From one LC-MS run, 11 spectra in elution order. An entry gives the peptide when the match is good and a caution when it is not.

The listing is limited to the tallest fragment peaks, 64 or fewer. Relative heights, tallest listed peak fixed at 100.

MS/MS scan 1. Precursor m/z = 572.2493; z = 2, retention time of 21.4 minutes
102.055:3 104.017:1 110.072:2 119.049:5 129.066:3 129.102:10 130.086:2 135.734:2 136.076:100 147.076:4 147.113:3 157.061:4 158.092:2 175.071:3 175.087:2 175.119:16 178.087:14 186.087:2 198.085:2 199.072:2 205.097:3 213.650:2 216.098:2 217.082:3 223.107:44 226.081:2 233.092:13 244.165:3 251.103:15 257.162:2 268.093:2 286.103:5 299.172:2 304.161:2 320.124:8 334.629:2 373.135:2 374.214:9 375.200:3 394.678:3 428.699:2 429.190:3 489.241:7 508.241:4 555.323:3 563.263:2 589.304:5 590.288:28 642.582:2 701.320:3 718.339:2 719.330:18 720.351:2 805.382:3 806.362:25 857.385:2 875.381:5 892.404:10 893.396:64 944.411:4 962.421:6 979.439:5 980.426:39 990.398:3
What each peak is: 175.119 [y1 +R], 374.214 [y3 +AQ], 489.241 [y4 +N[+0.9840]], 590.288 [y5 +T], 719.330 [y6 +E], 806.362 [y7 +S], 893.396 [y8 +S], 980.426 [y9 +S], 251.103 [b2 +YS], 158.092 [y1-NH3], 701.320 [y6-H2O], 394.678 [y7-H2O^2], 875.381 [y8-H2O], 962.421 [y9-H2O], 233.092 [b2-H2O], 320.124 [b3-H2O], 223.107 [a2], 147.076 [internal-SS-CO], 157.061 [internal-SS-H2O], 175.071 [internal-SS], 199.072 [internal-SE-H2O], 217.082 [internal-SE], 102.055 [immonium E], 136.076 [immonium Y]
Interpretation: YSSSETN[+0.9840]AQR (50%) / YSSSETNAQ[+0.9840]R (50%)
The peaks do not settle the modification site.
From protein: Carnitine O-palmitoyltransferase 1, muscle isoform (Cpt1b, Q924X2)

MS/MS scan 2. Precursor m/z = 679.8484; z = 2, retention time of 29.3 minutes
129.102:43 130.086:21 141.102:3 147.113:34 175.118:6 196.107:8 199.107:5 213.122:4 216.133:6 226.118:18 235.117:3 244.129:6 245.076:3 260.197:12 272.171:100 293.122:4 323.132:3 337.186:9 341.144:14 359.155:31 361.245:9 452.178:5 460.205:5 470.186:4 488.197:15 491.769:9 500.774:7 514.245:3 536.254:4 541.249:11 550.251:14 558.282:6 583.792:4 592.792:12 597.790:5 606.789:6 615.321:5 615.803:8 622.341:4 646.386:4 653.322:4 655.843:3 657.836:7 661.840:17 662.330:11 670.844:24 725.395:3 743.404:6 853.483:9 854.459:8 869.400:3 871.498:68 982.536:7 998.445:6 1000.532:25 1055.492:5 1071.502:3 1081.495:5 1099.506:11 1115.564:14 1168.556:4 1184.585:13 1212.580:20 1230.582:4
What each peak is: 147.113 [y1 +K], 260.197 [y2 +L], 361.245 [y3 +T], 646.386 [y5 +RE], 871.498 [y7 +PQ], 1000.532 [y8 +E], 500.774 [y8^2], 1115.564 [y9 +D], 558.282 [y9^2], 622.341 [y10^2 +K], 244.129 [b2 +[+27.9949]-SK], 359.155 [b3 +D], 488.197 [b4 +E], 869.400 [b7 +PQR], 998.445 [b8 +E], 1099.506 [b9 +T], 550.251 [b9^2], 1212.580 [b10 +L], 606.789 [b10^2], 129.102 [y1-H2O], 130.086 [y1-NH3], 853.483 [y7-H2O], 854.459 [y7-NH3], 982.536 [y8-H2O], 491.769 [y8-H2O^2], 226.118 [b2-H2O], 341.144 [b3-H2O], 470.186 [b4-H2O], 1081.495 [b9-H2O], 541.249 [b9-H2O^2], 597.790 [b10-H2O^2], 216.133 [a2], 460.205 [a4], 1071.502 [a9], 1184.585 [a10], 670.844 [precursor-H2O^2], 245.076 [internal-DE], 725.395 [internal-PQRETL]
Interpretation: [+27.9949]-SKDEPQRETLK (85%)
Theoretical neutral mass: 1357.6838 Da | Mass error: -1.1 ppm | Intensity explained: 67% | From protein: CD9 antigen (Cd9, P40240) | Order taken from the database: P5-Q6

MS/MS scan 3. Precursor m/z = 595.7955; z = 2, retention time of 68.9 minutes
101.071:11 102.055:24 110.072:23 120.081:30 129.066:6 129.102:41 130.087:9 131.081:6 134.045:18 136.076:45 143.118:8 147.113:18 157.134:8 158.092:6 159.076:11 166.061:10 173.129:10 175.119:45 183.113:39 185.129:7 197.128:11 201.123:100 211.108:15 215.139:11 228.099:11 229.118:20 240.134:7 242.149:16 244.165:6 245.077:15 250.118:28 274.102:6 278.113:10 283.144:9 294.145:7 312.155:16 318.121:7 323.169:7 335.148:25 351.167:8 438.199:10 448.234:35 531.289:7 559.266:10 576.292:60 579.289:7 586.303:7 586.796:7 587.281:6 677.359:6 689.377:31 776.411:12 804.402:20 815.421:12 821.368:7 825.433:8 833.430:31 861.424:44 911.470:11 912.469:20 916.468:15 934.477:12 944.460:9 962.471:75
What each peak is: 175.119 [y1 +R], 335.148 [y2 +C[+57.0215]], 448.234 [y3 +L], 576.292 [y4 +Q], 689.377 [y5 +I], 804.402 [y6 +S[+27.9949]], 861.424 [y7 +G], 962.471 [y8 +T], 229.118 [b2 +EV], 158.092 [y1-NH3], 318.121 [y2-NH3], 559.266 [y4-NH3], 944.460 [y8-H2O], 211.108 [b2-H2O], 312.155 [b3-H2O], 102.055 [a1], 201.123 [a2], 587.281 [precursor-NH3^2], 131.081 [internal-TG-CO], 159.076 [internal-TG], 242.149 [internal-IQ], 274.102 [internal-TGS[+27.9949]], 101.071 [immonium Q]
Interpretation: EVTGS[+27.9949]IQLC[+57.0215]R (85%)
Theoretical neutral mass: 1189.5761 Da | Mass error: +0.3 ppm | Intensity explained: 51% | From protein: Sarcoplasmic/endoplasmic reticulum calcium ATPase 1 (Atp2a1, Q8R429) | Order taken from the database: E1-V2

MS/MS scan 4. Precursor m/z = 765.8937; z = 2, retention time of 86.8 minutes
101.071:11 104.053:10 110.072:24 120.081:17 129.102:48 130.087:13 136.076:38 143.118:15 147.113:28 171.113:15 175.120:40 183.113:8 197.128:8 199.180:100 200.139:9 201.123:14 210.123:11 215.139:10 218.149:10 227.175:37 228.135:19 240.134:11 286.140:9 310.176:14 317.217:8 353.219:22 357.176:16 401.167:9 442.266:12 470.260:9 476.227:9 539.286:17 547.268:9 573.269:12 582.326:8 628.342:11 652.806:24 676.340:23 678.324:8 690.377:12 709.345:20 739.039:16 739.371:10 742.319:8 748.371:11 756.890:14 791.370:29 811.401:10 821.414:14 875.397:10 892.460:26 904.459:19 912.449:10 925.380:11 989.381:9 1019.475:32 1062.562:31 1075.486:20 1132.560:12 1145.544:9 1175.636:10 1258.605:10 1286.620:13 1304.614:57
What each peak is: 147.113 [y1 +K], 310.176 [y2 +Y], 539.286 [y4 +TQ], 676.340 [y5 +H], 791.370 [y6 +D], 904.459 [y7 +I], 1019.475 [y8 +D], 1132.560 [y9 +I], 1304.614 [y11 +GS[+27.9949]], 652.806 [y11^2], 709.345 [y12^2 +L], 227.175 [b2 +LL], 129.102 [y1-H2O], 130.087 [y1-NH3], 199.180 [a2], 756.890 [precursor-H2O^2], 143.118 [internal-LG-CO], 171.113 [internal-LG], 286.140 [internal-LGS[+27.9949]], 401.167 [internal-GS[+27.9949]ID], 101.071 [immonium Q], 110.072 [immonium H], 136.076 [immonium Y]
Interpretation: LLGS[+27.9949]IDIDHTQYK (85%)
Theoretical neutral mass: 1529.7726 Da | Mass error: +0.2 ppm | Intensity explained: 53% | Order taken from the database: G3-S4, T10-Q11

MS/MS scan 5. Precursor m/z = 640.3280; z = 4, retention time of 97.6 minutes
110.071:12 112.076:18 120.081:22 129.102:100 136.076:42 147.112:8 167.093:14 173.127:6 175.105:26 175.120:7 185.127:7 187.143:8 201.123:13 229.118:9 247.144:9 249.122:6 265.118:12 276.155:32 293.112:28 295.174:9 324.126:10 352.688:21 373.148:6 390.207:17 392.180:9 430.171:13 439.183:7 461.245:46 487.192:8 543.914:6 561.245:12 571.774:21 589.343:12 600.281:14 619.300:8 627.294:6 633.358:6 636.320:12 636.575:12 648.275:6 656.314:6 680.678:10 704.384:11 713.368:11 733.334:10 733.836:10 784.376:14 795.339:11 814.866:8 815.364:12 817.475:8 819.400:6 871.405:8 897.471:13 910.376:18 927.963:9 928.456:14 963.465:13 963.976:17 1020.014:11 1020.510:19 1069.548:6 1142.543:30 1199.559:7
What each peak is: 175.120 [y1 +R], 390.207 [y3 +SQ], 461.245 [y4 +A], 589.343 [y5 +K], 295.174 [y5^2], 352.688 [y6^2 +D], 819.400 [y7 +D], 1142.543 [y10 +PPE], 571.774 [y10^2], 733.334 [y12^2 +H[+57.0215]E], 814.866 [y13^2 +Y], 871.405 [y14^2 +L], 963.465 [y16^2 +AL], 1020.014 [y17^2 +L], 1069.548 [y18^2 +V], 713.368 [y18^3], 633.358 [b5], 704.384 [b6 +A], 817.475 [b7 +L], 927.963 [b15^2], 627.294 [y11-H2O^2], 392.180 [internal-YEV], 439.183 [internal-PPED], 487.192 [internal-YH[+57.0215]E], 110.071 [immonium H], 136.076 [immonium Y], 733.836 [y12^2 13C], 815.364 [y13^2 13C], 1020.510 [y17^2 13C]
Interpretation: KYEVLALLYH[+57.0215]EPPEDDKASQR (55%) / KYEVLALLYHE[+57.0215]PPEDDKASQR (15%) / KYEVLALLYHEPPE[+57.0215]DDKASQR (5%)
The peaks do not settle the modification site.

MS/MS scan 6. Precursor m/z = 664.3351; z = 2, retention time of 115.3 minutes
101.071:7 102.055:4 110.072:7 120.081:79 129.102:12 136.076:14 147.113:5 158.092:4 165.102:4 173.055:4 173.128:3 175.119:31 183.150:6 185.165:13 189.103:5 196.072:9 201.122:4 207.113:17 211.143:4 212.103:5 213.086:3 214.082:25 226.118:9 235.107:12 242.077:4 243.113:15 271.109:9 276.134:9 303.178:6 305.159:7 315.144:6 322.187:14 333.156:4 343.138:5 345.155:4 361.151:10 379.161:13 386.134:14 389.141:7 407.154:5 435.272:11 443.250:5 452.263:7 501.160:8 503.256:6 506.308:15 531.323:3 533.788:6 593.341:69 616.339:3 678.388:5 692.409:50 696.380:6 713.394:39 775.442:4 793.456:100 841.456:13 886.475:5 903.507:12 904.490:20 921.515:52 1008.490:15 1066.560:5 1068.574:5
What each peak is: 175.119 [y1 +R], 322.187 [y2 +F], 435.272 [y3 +L], 506.308 [y4 +A], 593.341 [y5 +S], 692.409 [y6 +V], 793.456 [y7 +T], 921.515 [y8 +Q], 1068.574 [y9 +F], 173.055 [b2 +[+27.9949]-GS], 407.154 [b4 +SF], 158.092 [y1-NH3], 305.159 [y2-NH3], 775.442 [y7-H2O], 903.507 [y8-H2O], 904.490 [y8-NH3], 242.077 [b3-H2O], 389.141 [b4-H2O], 379.161 [a4], 173.128 [internal-TV-CO], 201.122 [internal-TV], 207.113 [internal-SF-CO], 235.107 [internal-SF], 276.134 [internal-FQ], 101.071 [immonium Q], 120.081 [immonium F]
Interpretation: [+27.9949]-GSSFQTVSALFR (60%) / GS[+27.9949]SFQTVSALFR (15%) / GSS[+27.9949]FQTVSALFR (10%)
The peaks do not settle the modification site.

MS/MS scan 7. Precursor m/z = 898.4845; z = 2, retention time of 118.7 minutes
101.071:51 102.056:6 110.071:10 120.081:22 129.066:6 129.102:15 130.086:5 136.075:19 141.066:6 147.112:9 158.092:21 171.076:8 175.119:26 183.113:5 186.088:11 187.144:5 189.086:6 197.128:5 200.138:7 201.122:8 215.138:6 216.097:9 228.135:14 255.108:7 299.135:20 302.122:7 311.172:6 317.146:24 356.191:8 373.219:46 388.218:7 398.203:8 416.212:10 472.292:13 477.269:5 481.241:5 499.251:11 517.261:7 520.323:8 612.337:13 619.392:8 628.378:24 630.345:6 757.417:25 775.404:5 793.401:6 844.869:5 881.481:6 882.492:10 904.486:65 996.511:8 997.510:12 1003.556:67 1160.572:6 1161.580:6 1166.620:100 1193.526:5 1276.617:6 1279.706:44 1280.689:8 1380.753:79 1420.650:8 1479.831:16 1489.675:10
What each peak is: 175.119 [y1 +R], 373.219 [y3 +PT], 472.292 [y4 +V], 628.378 [y5 +K[+27.9949]], 757.417 [y6 +E], 904.486 [y7 +F], 1003.556 [y8 +V], 1166.620 [y9 +Y], 1279.706 [y10 +L], 1380.753 [y11 +T], 1479.831 [y12 +V], 189.086 [b2 +TS], 317.146 [b3 +Q], 416.212 [b4 +V], 517.261 [b5 +T], 630.345 [b6 +L], 793.401 [b7 +Y], 158.092 [y1-NH3], 356.191 [y3-NH3], 171.076 [b2-H2O], 299.135 [b3-H2O], 398.203 [b4-H2O], 499.251 [b5-H2O], 612.337 [b6-H2O], 775.404 [b7-H2O], 388.218 [a4], 183.113 [internal-VT-H2O], 187.144 [internal-TL-CO], 197.128 [internal-VP], 200.138 [internal-QV-CO], 201.122 [internal-VT], 215.138 [internal-TL], 216.097 [internal-SQ], 228.135 [internal-QV], 477.269 [internal-VTLY], 101.071 [immonium Q], 102.056 [immonium E], 120.081 [immonium F], 136.075 [immonium Y]
Interpretation: TSQVTLYVFEK[+27.9949]VPTR (90%)
Theoretical neutral mass: 1794.9516 Da | Mass error: +1.6 ppm | Intensity explained: 81% | From protein: Myelin protein P0 (Mpz, P27573) | Order taken from the database: T1-S2, P13-T14

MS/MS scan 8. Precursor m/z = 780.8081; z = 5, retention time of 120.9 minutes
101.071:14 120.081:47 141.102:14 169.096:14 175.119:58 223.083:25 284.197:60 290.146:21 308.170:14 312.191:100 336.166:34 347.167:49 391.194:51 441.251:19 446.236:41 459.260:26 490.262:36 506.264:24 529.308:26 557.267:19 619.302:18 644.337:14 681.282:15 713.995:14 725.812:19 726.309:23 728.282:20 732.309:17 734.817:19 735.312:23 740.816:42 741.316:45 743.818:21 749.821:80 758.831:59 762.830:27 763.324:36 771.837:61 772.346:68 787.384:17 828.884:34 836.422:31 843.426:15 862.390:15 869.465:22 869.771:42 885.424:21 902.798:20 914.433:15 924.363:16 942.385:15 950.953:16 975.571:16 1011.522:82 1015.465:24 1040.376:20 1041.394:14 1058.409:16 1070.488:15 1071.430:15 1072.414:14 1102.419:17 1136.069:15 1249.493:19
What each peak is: 175.119 [y1 +R], 644.337 [y6], 843.426 [y9 +AGA], 1011.522 [y11 +PA], 506.264 [y11^2], 223.083 [b2 +[+27.9949]-HG], 336.166 [b3 +L], 836.422 [b23^3], 308.170 [a3], 120.081 [immonium F]
Interpretation: [+27.9949]-HGLPGVGVTTSLRPPHHFSPPC[+57.0215]FVVALPAAGATEAPAR (35%)

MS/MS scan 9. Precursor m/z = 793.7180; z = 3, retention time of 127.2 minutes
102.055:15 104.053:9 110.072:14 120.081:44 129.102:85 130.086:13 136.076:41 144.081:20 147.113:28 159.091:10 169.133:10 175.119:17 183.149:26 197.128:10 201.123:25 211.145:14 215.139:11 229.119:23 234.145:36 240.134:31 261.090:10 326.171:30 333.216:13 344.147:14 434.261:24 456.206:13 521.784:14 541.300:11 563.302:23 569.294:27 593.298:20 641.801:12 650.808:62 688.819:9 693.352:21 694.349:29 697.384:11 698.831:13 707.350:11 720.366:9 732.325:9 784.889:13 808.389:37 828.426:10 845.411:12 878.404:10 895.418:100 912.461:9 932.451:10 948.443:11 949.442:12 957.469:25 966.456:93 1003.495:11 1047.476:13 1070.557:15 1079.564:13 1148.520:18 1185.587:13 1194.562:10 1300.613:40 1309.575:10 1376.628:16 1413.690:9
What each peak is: 147.113 [y1 +K], 234.145 [y2 +S], 333.216 [y3 +V], 434.261 [y4 +T], 563.302 [y5 +E], 694.349 [y6 +M], 808.389 [y7 +N], 895.418 [y8 +S], 966.456 [y9 +A], 1194.562 [y11 +DL], 1309.575 [y12 +D], 456.206 [b4], 569.294 [b5 +L], 697.384 [b6 +K], 828.426 [b7 +M], 957.469 [b8 +E], 1070.557 [b9 +I], 1185.587 [b10 +D], 593.298 [b10^2], 1300.613 [b11 +D], 650.808 [b11^2], 1413.690 [b12 +L], 707.350 [b12^2], 129.102 [y1-H2O], 130.086 [y1-NH3], 878.404 [y8-NH3], 948.443 [y9-H2O], 949.442 [y9-NH3], 240.134 [b2-H2O], 641.801 [b11-H2O^2], 698.831 [b12-NH3^2], 102.055 [a1], 541.300 [a5], 201.123 [internal-TV], 229.119 [internal-ID], 261.090 [internal-ME], 344.147 [internal-IDD], 104.053 [immonium M]
Interpretation: EKS[-18.0106]ELKMEIDDLASNMETVSK (20%) / EKSELKME[-18.0106]IDDLASNMETVSK (20%) / EKSE[-18.0106]LKMEIDDLASNMETVSK (20%) / EKSELKMEID[-18.0106]DLASNMETVSK (15%)
The peaks do not settle the modification site.

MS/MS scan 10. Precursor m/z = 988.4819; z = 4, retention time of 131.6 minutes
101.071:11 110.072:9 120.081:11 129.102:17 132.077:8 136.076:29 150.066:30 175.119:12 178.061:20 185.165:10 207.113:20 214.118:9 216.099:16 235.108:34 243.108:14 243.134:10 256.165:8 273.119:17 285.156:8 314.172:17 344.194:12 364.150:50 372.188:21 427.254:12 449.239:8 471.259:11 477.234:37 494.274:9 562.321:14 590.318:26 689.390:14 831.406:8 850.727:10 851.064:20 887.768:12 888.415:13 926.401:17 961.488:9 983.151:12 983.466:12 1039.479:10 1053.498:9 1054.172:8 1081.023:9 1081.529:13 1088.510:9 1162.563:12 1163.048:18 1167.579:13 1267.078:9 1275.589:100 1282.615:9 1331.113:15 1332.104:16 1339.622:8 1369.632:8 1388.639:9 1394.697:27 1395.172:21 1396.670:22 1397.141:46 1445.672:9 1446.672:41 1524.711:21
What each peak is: 175.119 [y1 +R], 494.274 [y4 +AFT], 926.401 [y7 +C[+71.0371]EE], 1039.479 [y8 +I], 1167.579 [y9 +K], 1282.615 [y10 +D], 1445.672 [y11 +Y], 1081.023 [y17^2], 1275.589 [y20^2 +PEY], 850.727 [y20^3], 1339.622 [y21^2 +Q], 235.108 [b2 +YA], 364.150 [b3 +E], 477.234 [b4 +L], 590.318 [b5 +L], 689.390 [b6 +V], 961.488 [b9 +SQG], 1267.078 [y20-NH3^2], 1331.113 [y21-NH3^2], 207.113 [a2], 449.239 [a4], 562.321 [a5], 214.118 [internal-VN], 216.099 [internal-SQ], 243.108 [internal-NQ], 243.134 [internal-EL], 256.165 [internal-GVV], 273.119 [internal-SQG], 285.156 [internal-QGV], 314.172 [internal-AEL], 372.188 [internal-VSQG], 427.254 [internal-AELL], 101.071 [immonium Q], 120.081 [immonium F], 136.076 [immonium Y], 851.064 [y20^3 13C], 1081.529 [y17^2 13C]
Interpretation: YAELLVSQGVVNQPEYEEEISKYDKIC[+71.0371]EEAFTR (70%)

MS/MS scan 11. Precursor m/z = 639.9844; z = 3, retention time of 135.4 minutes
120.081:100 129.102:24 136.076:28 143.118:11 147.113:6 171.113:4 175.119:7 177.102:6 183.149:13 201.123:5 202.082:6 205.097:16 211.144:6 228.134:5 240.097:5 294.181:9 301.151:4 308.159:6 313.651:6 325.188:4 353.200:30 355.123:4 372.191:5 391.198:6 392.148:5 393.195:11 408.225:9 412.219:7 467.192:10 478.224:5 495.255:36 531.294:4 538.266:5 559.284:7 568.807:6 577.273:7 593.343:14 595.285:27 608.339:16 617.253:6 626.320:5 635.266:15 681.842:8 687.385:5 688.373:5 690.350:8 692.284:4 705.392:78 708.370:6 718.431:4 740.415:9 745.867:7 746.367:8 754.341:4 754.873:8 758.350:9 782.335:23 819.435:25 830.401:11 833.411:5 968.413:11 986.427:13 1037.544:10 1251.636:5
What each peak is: 147.113 [y1 +K], 294.181 [y2 +F], 408.225 [y3 +N], 495.255 [y4 +S], 608.339 [y5 +I], 705.392 [y6 +P], 353.200 [y6^2], 819.435 [y7 +N], 568.807 [y10^2 +FGI], 392.148 [b3 +[+27.9949]-EAY], 635.266 [b5 +KD], 782.335 [b6 +F], 986.427 [b8 +FG], 129.102 [y1-H2O], 391.198 [y3-NH3], 478.224 [y4-NH3], 687.385 [y6-H2O], 617.253 [b5-H2O], 968.413 [b8-H2O], 754.341 [a6], 143.118 [internal-GI-CO], 171.113 [internal-GI], 177.102 [internal-FG-CO], 183.149 [internal-PI-CO], 201.123 [internal-IS], 202.082 [internal-SN], 205.097 [internal-FG], 211.144 [internal-PI], 228.134 [internal-IN], 325.188 [internal-INP], 412.219 [internal-NPIS], 467.192 [internal-DFFG], 538.266 [internal-KDFF], 559.284 [internal-PISNF], 120.081 [immonium F], 136.076 [immonium Y]
Interpretation: [+27.9949]-EAYKDFFGINPISNFK (85%)
Theoretical neutral mass: 1916.9309 Da | Mass error: +0.3 ppm | Intensity explained: 73% | From protein: Sarcalumenin (Srl, Q7TQ48) | Order taken from the database: E1-Y3, K4-D5, F7-G8

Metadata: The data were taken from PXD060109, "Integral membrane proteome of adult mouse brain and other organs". Derived from Mus musculus. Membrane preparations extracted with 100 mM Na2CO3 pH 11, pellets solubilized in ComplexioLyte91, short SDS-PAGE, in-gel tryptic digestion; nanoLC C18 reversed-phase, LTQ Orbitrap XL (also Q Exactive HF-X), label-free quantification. Experimental condition: genotype: wild type; material: skeletal muscle; extract: integral membrane fraction (carbonate-extracted); time: adult. The peptides come from proteins digested with trypsin.